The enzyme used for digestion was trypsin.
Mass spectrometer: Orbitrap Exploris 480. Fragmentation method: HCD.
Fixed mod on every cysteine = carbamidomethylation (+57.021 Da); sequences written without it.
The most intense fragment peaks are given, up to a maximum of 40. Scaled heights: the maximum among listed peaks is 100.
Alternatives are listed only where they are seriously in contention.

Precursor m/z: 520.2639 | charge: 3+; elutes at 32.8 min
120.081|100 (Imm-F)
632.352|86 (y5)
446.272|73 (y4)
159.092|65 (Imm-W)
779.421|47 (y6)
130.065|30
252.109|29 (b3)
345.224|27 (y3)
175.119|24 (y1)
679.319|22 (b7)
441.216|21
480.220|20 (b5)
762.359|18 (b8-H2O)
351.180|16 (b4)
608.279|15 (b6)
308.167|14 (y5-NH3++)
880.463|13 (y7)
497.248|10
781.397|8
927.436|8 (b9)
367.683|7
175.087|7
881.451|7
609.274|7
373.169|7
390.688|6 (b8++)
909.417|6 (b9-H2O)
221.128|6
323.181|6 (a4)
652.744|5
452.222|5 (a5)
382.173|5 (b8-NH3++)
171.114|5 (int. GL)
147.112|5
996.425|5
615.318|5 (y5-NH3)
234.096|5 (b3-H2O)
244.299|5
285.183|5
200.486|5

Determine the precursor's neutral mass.
Computed: 1557.770 Da. Method: (m/z − 1.00728) × 3.

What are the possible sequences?
  GGHVEQATFWTGLR: confident

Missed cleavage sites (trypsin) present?
None.